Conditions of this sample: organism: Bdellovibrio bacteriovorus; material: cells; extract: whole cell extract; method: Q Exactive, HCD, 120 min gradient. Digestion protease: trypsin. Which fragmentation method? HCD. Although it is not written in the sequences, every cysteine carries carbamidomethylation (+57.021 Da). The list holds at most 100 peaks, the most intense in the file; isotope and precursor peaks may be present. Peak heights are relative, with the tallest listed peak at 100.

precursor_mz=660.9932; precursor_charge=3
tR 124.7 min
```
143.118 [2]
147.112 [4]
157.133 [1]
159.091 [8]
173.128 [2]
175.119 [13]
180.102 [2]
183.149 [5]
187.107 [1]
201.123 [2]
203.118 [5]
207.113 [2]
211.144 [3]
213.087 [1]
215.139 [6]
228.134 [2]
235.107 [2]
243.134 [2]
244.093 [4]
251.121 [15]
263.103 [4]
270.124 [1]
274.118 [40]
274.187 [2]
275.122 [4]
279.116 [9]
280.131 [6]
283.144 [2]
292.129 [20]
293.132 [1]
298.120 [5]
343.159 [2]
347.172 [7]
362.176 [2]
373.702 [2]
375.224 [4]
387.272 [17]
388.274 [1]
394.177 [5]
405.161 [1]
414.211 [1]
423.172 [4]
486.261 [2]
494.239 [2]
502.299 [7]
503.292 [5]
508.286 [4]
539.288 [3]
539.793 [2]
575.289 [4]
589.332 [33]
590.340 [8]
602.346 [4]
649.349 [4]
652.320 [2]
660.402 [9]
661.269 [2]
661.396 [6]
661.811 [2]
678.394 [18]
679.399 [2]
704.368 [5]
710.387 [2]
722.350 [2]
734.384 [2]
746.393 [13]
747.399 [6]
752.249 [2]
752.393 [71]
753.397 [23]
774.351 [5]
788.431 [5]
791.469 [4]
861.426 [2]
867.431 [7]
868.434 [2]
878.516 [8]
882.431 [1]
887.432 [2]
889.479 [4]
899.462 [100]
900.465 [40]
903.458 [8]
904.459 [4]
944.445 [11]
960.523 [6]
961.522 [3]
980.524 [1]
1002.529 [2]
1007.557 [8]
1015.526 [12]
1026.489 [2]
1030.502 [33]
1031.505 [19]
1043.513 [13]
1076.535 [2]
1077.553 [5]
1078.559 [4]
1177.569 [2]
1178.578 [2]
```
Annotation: 147.112 [y(1)]; 375.224 [y(3)]; 503.292 [y(4)]; 602.346 [y(5)]; 788.431 [y(6)]; 903.458 [y(7)]; 1002.529 [y(8)]; 362.176 [b(3)]; 575.289 [b(5)]; 722.350 [b(6)]; 486.261 [y(4)-NH3]; 159.091 [immonium W]; 904.459 [y(7)+i]
Best candidate: LM[Oxidation]TVNFEQVDWVQVEK (high)
Modified residues: oxidation on M2
Elemental formula: C89H137N21O28S
Bonds covered: 10 of 15
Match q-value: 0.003
Source protein: DUF4340 domain-containing protein (B9G79_13480, A0A1Z3NAN2)
Taxon: Bdellovibrio bacteriovorus
Stretches of unproven order: L1-T3, V4-N5, E7-Q8, V14-E15